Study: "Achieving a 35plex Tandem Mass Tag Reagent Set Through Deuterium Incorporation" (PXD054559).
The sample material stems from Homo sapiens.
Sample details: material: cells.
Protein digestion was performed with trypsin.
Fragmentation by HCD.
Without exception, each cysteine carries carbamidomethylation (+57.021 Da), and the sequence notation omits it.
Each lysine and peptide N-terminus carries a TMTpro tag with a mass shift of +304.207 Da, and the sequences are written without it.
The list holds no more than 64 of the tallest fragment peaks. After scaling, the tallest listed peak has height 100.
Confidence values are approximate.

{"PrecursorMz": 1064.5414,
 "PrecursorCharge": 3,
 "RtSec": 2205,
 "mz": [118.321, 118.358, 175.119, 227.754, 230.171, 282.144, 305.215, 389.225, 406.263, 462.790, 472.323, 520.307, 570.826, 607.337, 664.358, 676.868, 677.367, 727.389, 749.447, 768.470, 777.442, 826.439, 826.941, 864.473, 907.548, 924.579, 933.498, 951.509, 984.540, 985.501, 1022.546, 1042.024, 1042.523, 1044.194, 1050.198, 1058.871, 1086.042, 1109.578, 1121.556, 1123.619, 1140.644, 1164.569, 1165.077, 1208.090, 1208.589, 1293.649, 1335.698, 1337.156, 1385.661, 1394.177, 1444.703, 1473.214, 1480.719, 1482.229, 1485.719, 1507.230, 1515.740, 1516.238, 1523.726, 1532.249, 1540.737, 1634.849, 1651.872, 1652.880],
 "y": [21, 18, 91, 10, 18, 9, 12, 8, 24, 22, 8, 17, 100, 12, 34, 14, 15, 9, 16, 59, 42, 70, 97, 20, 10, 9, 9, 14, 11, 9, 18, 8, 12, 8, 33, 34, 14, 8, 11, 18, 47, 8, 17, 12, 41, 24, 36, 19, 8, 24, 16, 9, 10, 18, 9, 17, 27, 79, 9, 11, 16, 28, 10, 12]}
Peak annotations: 175.119 -> y1 +R, 472.323 -> y4 +ALL, 768.470 -> y7 +PAQ, 924.579 -> y8 +R, 462.790 -> y8²⁺, 1140.644 -> y10 +SE, 570.826 -> y10²⁺, 676.868 -> y12²⁺ +PD, 727.389 -> y13²⁺ +T, 1651.872 -> y15 +PT, 826.439 -> y15²⁺, 1042.024 -> y20²⁺, 1164.569 -> y23²⁺ +SAS, 1208.090 -> y24²⁺ +S, 406.263 -> b1 +T, 520.307 -> b2 +N, 607.337 -> b3 +S, 664.358 -> b4 +G, 777.442 -> b5 +I, 864.473 -> b6 +S, 951.509 -> b7 +S, 1022.546 -> b8 +A, 1109.578 -> b9 +S, 1540.737 -> b14, 907.548 -> y8-NH3, 1123.619 -> y10-NH3, 1335.698 -> y12-NH3, 1634.849 -> y15-NH3, 933.498 -> b7-H2O, 1523.726 -> b14-NH3, 749.447 -> a5, 1058.871 -> precursor-NH3³⁺, 305.215 -> whole tag, 677.367 -> y12²⁺ iso1, 826.941 -> y15²⁺ iso1, 1042.523 -> y20²⁺ iso1, 1165.077 -> y23²⁺ iso1, 1652.880 -> y15 iso1
Peptide call: TNSGISSASGGSTEPTTPDSERPAQALLR
Estimated confidence: very high
PTMs: only the fixed ones; Elemental formula: C125[13C]7H220N38[15N]2O51; Precursor mass error: -0.1 ppm; Matched intensity: 67%; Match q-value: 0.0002; Protein match: Ral GTPase-activating protein subunit beta (RALGAPB, Q86X10); Position in protein: 718-746; Organism: Homo sapiens; Measured neutral mass: 3190.602 Da; Order taken from the database: G10-E14, P15-T16, P18-D19, S20-E21, P23-Q25, A26-L28